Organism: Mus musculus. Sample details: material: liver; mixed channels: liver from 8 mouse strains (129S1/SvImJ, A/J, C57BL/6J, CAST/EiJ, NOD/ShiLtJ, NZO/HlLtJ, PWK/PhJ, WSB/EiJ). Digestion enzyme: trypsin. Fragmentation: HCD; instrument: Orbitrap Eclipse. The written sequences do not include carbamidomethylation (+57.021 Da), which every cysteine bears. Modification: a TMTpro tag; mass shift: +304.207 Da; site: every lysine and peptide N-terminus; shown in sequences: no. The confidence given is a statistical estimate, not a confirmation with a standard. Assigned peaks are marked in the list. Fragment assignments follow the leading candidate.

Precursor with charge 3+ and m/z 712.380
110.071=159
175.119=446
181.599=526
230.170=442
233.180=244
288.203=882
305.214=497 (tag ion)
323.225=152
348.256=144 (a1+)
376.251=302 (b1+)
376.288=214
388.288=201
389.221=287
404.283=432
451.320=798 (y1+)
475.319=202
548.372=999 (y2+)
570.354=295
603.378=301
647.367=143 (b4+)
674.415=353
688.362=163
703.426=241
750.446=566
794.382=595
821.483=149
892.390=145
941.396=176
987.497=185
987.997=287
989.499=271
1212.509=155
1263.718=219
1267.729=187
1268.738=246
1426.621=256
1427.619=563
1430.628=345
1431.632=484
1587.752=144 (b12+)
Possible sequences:
1) AAAEVNQEYGLDPK and a sodium ion in place of a proton (+21.982 Da), position not fixed by the fragments	40%